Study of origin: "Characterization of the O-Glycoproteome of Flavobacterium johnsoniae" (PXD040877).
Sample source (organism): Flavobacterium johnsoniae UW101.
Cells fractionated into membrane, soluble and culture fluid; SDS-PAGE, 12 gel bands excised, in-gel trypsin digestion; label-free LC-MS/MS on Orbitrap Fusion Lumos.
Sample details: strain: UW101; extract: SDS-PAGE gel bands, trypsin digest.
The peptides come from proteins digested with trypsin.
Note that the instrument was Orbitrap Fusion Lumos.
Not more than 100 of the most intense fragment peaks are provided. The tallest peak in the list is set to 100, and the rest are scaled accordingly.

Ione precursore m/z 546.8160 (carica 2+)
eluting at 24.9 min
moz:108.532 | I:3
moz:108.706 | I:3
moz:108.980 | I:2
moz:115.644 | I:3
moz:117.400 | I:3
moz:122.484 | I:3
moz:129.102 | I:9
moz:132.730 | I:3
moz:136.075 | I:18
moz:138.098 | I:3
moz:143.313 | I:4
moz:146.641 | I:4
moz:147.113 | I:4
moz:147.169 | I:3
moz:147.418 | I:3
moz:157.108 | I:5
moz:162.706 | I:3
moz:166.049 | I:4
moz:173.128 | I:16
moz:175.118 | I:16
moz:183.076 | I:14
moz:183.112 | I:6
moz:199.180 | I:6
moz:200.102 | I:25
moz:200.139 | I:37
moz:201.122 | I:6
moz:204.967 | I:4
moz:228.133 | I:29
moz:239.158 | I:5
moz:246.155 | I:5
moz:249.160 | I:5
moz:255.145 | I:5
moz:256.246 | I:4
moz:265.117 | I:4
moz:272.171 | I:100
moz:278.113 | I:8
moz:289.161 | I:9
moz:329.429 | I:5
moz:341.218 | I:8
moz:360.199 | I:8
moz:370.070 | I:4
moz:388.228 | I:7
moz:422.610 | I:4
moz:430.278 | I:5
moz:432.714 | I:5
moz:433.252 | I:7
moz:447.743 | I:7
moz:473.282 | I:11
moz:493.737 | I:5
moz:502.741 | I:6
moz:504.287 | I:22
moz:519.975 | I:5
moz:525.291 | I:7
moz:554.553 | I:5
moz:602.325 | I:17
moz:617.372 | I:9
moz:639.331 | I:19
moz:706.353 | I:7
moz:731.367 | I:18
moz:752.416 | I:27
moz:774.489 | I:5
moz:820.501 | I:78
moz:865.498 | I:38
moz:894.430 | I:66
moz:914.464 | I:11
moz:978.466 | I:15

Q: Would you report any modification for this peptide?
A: No, none to report.

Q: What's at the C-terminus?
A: Arginine, symbol R.

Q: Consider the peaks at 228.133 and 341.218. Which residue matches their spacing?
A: Gap of 113.085 observed, consistent with residue mass 113.084 for leucine or isoleucine (L/I).

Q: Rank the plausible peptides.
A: NIIINHVNR (prob. 99%)

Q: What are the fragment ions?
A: 175.118 [y1], 289.161 [y2], 388.228 [y3], 525.291 [y4], 639.331 [y5], 752.416 [y6], 865.498 [y7], 433.252 [y7++], 228.133 [b2], 341.218 [b3], 157.108 [y1-H2O], 200.139 [a2]
Probably mixed in: AQYEEIANR (2+), giving 200.102 [b2], 360.199 [y3], 473.282 [y4], 602.325 [y5], 731.367 [y6], 894.430 [y7]